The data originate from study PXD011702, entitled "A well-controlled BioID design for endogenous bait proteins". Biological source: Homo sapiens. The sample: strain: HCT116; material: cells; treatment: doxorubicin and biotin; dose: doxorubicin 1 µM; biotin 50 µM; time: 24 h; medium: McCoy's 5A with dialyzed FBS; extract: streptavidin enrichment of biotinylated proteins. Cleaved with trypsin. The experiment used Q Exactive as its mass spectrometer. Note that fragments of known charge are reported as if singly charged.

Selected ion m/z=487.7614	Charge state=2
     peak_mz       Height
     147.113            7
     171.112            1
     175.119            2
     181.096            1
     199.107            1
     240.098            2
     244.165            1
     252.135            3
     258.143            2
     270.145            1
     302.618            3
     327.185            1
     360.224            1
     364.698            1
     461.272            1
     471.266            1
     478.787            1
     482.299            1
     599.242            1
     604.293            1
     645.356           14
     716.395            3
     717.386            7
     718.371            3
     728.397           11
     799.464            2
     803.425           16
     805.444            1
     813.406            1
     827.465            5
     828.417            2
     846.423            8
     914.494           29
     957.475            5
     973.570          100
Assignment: KELEAQEK
Assignment confidence: 90%
PTMs: none
Precursor error: +0.2 ppm
Matched intensity: 11%
Bonds covered: 4 of 7
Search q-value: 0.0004
Organism: Homo sapiens
Neutral mass: 973.508 Da
Order taken from the database: E4-E7
Interpreted peaks: 147.113 (y1); 604.293 (y5); 717.386 (y6); 846.423 (y7); 258.143 (b2); 828.417 (b7)